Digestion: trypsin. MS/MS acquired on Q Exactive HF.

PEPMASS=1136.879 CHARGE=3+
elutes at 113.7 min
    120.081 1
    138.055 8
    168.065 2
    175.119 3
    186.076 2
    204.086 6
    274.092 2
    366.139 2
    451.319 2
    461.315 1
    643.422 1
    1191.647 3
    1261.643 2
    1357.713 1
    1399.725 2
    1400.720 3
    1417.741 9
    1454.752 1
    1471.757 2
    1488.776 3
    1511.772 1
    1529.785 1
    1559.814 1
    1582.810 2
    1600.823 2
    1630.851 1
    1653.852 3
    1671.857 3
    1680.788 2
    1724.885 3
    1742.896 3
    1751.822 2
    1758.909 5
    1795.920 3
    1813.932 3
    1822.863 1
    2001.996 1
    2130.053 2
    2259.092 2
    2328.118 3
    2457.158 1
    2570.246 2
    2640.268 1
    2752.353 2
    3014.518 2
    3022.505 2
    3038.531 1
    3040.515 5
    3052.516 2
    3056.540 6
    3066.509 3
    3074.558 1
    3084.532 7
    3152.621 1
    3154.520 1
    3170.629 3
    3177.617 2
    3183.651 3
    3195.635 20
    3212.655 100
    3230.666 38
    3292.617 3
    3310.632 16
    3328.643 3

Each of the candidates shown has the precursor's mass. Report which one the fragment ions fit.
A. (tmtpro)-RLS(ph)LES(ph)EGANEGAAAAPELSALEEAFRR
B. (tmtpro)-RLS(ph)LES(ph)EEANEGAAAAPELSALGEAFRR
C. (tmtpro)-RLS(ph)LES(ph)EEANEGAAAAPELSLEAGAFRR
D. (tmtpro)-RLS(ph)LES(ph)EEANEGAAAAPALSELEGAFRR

The answer is A, (tmtpro)-RLS(ph)LES(ph)EGANEGAAAAPELSALEEAFRR. Matched b and y ions by option: 11 for A, 4 for B, 4 for C and 4 for D.

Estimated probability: 0.99
Assigned peaks: 120.081 is immonium F, 175.119 is y1, 461.315 is b1, 643.422 is b3-H3PO4, 1191.647 is y10, 1399.725 is y12-H2O, 1400.720 is y12-NH3, 1417.741 is y12, 1471.757 is y13-NH3, 1488.776 is y13, 1559.814 is y14, 1630.851 is y15, 1680.788 is b13-H3PO4, 1751.822 is b14-H3PO4, 1758.909 is y17, 1822.863 is b15-H3PO4, 2001.996 is y19, 2130.053 is y21, 2259.092 is y22, 2328.118 is y23-H3PO4, 2457.158 is y24-H3PO4, 2570.246 is y25-H3PO4